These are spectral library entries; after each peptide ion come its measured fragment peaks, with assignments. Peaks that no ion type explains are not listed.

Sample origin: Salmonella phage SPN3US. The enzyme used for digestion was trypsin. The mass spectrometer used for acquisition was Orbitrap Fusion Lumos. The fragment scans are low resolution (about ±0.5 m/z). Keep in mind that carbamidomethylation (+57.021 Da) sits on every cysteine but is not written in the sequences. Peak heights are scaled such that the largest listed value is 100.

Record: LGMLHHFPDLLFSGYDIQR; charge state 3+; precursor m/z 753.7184
524.79 | 100 = b9(2+)
581.29 | 70 = b10(2+)
985.36 | 64 = y8
838.33 | 62 = y7
751.32 | 44 = y6
120.13 | 42 = immonium F
836.40 | 31 = b7
637.90 | 26 = b11(2+)
136.04 | 22 = immonium Y
175.17 | 21 = y1
416.24 | 20 = y3
1048.41 | 15 = b9
689.26 | 14 = b6
839.32 | 14 = y7 iso1
1161.48 | 14 = b10
986.32 | 14 = y8 iso1
552.36 | 13 = b5
531.29 | 12 = y4
694.29 | 12 = y5
171.10 | 10 = b2
837.58 | 9 = b7 iso1
Posterior probability: 0.99

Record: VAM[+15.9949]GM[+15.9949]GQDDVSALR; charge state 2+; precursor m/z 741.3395
960.44 | 100 = y9
446.36 | 65 = y4
732.59 | 57 = precursor-H2O(2+)
175.09 | 44 = y1
288.23 | 40 = y2
545.32 | 39 = y5
660.27 | 39 = y6
1164.42 | 36 = y11
775.37 | 34 = y7
171.13 | 28 = b2
359.21 | 24 = y3
318.16 | 22 = b3
656.33 | 17 = y12(2+)
546.41 | 17 = y5 iso1
375.15 | 16 = b4
691.90 | 16 = y13(2+)
341.14 | 16 = y3-H2O
143.18 | 15 = a2
Posterior probability: 0.99